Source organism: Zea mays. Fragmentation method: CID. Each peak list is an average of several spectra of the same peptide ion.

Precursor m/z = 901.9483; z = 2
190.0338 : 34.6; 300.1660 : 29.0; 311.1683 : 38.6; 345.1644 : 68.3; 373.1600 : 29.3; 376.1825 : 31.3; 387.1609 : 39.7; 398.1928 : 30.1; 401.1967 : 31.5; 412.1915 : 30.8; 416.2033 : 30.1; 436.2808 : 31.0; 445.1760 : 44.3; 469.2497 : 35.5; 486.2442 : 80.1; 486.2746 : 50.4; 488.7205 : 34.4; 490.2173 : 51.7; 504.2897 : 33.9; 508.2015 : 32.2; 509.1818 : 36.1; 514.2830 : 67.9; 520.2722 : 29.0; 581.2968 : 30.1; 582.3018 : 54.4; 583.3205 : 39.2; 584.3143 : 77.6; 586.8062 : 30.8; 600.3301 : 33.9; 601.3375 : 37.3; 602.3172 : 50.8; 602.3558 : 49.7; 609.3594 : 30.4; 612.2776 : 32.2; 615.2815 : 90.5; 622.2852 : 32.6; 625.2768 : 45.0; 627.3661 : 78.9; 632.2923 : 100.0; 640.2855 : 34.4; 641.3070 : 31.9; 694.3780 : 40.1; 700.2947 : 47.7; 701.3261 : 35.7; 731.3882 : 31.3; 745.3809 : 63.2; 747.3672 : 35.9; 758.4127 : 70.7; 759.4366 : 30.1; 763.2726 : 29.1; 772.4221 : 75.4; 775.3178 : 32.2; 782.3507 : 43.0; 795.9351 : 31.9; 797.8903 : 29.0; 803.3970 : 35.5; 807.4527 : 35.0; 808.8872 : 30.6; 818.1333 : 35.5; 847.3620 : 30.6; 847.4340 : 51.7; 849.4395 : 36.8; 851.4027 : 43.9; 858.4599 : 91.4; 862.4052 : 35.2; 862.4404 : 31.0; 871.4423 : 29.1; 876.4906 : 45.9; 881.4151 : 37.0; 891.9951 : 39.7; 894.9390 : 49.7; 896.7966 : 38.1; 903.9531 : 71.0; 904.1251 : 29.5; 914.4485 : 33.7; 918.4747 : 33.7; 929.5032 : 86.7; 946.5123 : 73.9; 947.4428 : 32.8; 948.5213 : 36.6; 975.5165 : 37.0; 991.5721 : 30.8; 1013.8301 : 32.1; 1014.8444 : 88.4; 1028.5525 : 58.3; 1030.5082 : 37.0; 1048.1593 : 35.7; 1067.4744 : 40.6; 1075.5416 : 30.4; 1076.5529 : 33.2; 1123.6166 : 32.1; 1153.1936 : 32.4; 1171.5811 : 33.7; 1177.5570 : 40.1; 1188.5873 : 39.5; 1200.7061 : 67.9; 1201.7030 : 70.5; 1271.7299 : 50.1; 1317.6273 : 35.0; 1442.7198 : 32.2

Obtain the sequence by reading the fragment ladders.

With m/z 901.9483 and charge 2+, the precursor has a neutral mass of 1801.882 Da.

Starting from water plus a proton (19.018), the y series reads from the C-terminus:
y? 632.2923: +613.2745 = an open gap
y? 745.3809: +113.0886 = L/I
y? 858.4599: +113.0790 = L/I
y? 929.5032: +71.0433 = A
y? 1028.5525: +99.0493 = V
y? 1188.5873: +160.0348 = a gap (could be C + G, in either order)
y? 1317.6273: +129.0400 = E
End of the y ladder to MH+: 485.26 = an open gap

b-ion series, N-terminus onward, starting at 1.007 (a proton):
b2 373.1600: +372.1527 = maybe W + W
b3 486.2442: +113.0842 = L/I
b4 615.2815: +129.0373 = E
b? 775.3178: +160.0363 = a gap (could be C + G, in either order)
b? 1171.5811: +396.2633 = an open gap
Final b -> MH+ less water: 613.30 = an open gap

Reading, N- to C-terminus: (372.1527 Da)LE(160.0363 Da)VALL(613.2745 Da) (unresolved stretches are given as masses). L is written for L/I.

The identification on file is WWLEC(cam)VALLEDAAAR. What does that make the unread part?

372.1527 = WW (calculated 372.159)
160.0363 = C(cam) (calculated 160.031)
613.2745 = EDAAAR (calculated 613.282)
Total: 1801.882 Da calculated, 1801.882 Da from the precursor.

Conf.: high
Ion assignments:
300.1660	y3-NH3
345.1644	a2
373.1600	b2
486.2442	b3
615.2815	b4
632.2923	y6
745.3809	y7
775.3178	b5
808.8872	y14++
858.4599	y8
929.5032	y9
1028.5525	y10
1171.5811	b9
1188.5873	y11
1317.6273	y12